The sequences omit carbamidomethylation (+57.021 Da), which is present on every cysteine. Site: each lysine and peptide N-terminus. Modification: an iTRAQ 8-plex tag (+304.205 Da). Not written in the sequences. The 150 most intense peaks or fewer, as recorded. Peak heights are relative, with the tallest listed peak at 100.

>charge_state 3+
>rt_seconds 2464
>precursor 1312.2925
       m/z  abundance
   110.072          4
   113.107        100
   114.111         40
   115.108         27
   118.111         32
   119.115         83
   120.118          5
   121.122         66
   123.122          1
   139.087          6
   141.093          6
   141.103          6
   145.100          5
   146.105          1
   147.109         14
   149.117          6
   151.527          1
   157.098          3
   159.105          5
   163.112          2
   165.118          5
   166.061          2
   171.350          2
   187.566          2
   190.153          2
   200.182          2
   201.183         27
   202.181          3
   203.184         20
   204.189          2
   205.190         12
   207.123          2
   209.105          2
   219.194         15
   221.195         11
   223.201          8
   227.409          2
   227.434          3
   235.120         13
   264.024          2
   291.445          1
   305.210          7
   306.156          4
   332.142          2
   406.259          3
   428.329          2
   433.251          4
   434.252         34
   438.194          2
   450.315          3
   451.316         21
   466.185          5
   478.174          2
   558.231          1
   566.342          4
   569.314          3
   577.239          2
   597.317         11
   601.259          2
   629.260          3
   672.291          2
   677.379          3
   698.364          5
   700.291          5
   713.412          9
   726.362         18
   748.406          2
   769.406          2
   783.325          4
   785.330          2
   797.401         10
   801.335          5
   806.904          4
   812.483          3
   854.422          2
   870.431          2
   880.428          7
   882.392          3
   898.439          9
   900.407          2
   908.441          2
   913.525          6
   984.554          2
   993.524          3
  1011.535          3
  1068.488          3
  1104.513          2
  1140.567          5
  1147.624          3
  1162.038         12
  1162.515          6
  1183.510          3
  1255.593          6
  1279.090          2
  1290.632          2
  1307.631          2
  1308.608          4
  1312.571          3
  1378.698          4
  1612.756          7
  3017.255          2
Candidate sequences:
1. EYEATLEDCCAKEDPHACYATVFDK	99%
Modifications: only the fixed ones | Molecular formula: C149[13C]21H260N41[15N]3O56S3 | Share of listed intensity explained: 69% | Precursor neutral mass: 3933.856 Da
Peaks accounted for: 110.072 H immonium, 113.107 tag reporter, 114.111 tag reporter, 115.108 tag reporter, 118.111 tag reporter, 119.115 tag reporter, 120.118 tag reporter, 121.122 tag reporter, 207.123 PH-CO internal, 235.120 PH internal, 305.210 tag ion, 306.156 PHA internal, 406.259 a1+, 434.252 b1+, 451.316 y1+, 466.185 PHAC internal, 566.342 y2+, 569.314 a2+, 597.317 b2+, 677.379 KED internal, 698.364 a3+, 713.412 y3+, 726.362 b3+, 748.406 AKED internal, 797.401 b4+, 806.904 y11++, 812.483 y4+, 880.428 b5-H2O+, 898.439 b5+, 913.525 y5+, 984.554 y6+, 993.524 b6-H2O+, 1011.535 b6+, 1104.513 b13++, 1140.567 b7+, 1147.624 y7+, 1162.038 b14++, 1255.593 b8+, 1279.090 b16++, 1290.632 y8-NH3+, 1378.698 y9+

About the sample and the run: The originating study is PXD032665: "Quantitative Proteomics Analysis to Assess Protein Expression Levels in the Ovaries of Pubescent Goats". The analysed material came from Capra hircus. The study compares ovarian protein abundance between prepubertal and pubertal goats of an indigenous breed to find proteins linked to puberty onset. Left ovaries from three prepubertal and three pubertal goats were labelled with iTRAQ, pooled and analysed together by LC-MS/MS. Protein digestion was performed with trypsin. The mass spectrometer was Q Exactive HF.